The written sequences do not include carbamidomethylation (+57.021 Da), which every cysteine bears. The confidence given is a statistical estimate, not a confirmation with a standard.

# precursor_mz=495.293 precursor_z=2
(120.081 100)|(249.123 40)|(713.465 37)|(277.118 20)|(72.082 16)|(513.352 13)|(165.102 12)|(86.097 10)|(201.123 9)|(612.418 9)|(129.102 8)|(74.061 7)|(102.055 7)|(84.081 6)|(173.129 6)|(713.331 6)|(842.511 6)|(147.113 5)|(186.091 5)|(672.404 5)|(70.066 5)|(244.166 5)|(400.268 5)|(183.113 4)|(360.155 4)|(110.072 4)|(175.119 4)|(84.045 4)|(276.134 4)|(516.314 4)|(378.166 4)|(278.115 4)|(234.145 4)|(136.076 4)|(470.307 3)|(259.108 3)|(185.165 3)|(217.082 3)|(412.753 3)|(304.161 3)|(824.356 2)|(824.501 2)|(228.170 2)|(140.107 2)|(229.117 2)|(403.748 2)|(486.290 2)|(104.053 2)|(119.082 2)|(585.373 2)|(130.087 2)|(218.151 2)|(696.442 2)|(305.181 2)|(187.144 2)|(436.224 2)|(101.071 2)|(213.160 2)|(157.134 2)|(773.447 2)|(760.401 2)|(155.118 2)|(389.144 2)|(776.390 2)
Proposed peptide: FETVLRPK
Probability: 99%
Modified residues: none | Intensity explained: 78% | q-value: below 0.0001 | Taxon: Myxococcus xanthus | Precursor neutral mass: 988.571 Da | Order not fixed by the main ion series: none
Marked peaks: 70.07: immonium P, 72.08: immonium V, 74.06: immonium T, 84.05: immonium E-18, 84.08: immonium K-17, 86.10: immonium L/I, 102.06: immonium E, 120.08: immonium F, 129.10: y1-18, 130.09: y1-17, 147.11: y1, 173.13: int TV-28, 183.11: int TV-18, 185.17: int VL-28, 201.12: int TV, 213.16: int VL, 244.17: y2, 249.12: a2, 259.11: b2-18, 277.12: b2, 360.16: b3-18, 378.17: b3, 400.27: y3, 412.75: y7-18^2, 470.31: int TVLR, 486.29: precursor-18^2, 513.35: y4, 612.42: y5, 696.44: y6-17, 713.47: y6, 824.50: y7-18, 842.51: y7

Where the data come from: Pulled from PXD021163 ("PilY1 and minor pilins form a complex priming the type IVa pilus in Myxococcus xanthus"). In terms of species, the sample is from Myxococcus xanthus DK 1622. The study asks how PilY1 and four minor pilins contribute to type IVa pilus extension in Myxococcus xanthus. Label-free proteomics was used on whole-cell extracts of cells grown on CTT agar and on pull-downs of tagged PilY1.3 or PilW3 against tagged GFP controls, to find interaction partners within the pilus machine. Sample conditions: strain: DK1622 derivative. Peptides were produced with trypsin as the protease. Instrument = Q Exactive.